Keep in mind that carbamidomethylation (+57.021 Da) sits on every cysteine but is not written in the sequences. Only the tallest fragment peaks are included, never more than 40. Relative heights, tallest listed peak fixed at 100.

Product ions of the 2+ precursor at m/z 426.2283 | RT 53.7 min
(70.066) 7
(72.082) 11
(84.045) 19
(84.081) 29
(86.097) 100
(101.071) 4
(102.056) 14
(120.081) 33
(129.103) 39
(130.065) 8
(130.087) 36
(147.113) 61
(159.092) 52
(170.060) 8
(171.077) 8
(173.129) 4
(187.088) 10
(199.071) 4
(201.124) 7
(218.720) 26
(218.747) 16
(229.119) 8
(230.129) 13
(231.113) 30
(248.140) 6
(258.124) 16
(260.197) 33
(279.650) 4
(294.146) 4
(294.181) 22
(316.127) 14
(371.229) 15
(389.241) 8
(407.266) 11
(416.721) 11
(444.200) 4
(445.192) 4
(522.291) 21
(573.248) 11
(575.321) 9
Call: ESLDLFK
Reliability: 60%
Lower-ranked matches: VTEDFLK (prob. 15%); none of these (prob. 25%)
Annotated peaks, assuming the first: 86.097: L/I immonium; 147.113: y_1; 129.103: y_1-H2O; 130.087: y_1-NH3; 120.081: F immonium; 84.081: K-NH3 immonium; 294.181: y_2; 522.291: y_4; 84.045: E-H2O immonium; 102.056: a_1; 407.266: y_3; 229.119: LD internal; 201.124: SL internal; 445.192: b_4; 199.071: b_2-H2O; 173.129: SL-CO internal

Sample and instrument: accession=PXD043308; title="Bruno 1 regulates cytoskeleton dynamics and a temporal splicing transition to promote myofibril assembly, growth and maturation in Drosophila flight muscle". The sample is from Drosophila melanogaster. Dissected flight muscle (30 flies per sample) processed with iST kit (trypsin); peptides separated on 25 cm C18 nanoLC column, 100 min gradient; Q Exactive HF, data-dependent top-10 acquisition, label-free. Proteins were subjected to digestion with trypsin. For these measurements the instrument was Q Exactive HF and fragmentation was done by HCD.